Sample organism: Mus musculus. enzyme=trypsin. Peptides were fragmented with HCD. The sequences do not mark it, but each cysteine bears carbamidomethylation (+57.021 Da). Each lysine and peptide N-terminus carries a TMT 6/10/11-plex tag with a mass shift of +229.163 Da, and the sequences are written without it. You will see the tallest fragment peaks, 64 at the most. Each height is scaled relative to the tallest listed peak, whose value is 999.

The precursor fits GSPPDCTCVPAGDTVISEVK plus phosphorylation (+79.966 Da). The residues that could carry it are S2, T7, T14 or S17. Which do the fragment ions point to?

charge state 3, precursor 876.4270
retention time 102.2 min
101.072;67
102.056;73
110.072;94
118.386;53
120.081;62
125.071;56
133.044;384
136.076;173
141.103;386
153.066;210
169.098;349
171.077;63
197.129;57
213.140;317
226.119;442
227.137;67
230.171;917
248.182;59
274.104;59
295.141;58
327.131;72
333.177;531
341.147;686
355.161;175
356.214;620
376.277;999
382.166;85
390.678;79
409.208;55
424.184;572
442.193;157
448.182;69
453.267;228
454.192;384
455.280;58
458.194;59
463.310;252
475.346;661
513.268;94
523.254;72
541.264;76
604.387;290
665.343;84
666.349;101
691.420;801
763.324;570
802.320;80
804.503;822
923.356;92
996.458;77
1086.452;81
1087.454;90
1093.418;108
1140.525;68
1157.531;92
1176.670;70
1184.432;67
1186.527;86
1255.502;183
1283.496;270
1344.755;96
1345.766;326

The modified residue is S2: GS(ph)PPDCTCVPAGDTVISEVK. S2 fits b2 at 454.192, b5 at 763.324 and b6 at 923.356; the alternative, T7, fails to. A fit to b2 at 454.192, b5 at 763.324 and b9 at 1283.496 is obtained with S2 and not with T14. S2 fits y4 at 691.420, b5 at 763.324 and y5 at 804.503; the alternative, S17, fails to.

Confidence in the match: 99%
Assigned peaks: imm(E) 102.056 | imm(C(cam)) 133.044 | int. PA-CO 141.103 | int. PA 169.098 | int. VP 197.129 | int. PAG 226.119 | whole tag 230.171 | int. GDT 274.104 | int. PAGD 341.147 | b2-H3PO4 356.214 | y1 376.277 | int. PAGDT 442.193 | b3-H3PO4 453.267 | b2 454.192 | y2 475.346 | a3 523.254 | int. PAGDTV 541.264 | y3 604.387 | b5-H3PO4 665.343 | y4 691.420 | b5 763.324 | y5 804.503 | b6 923.356 | b8-H3PO4 1086.452 | b8-H3PO4 iso1 1087.454 | y9 1176.670 | b8 1184.432 | a9 1255.502 | b9 1283.496 | y11 1344.755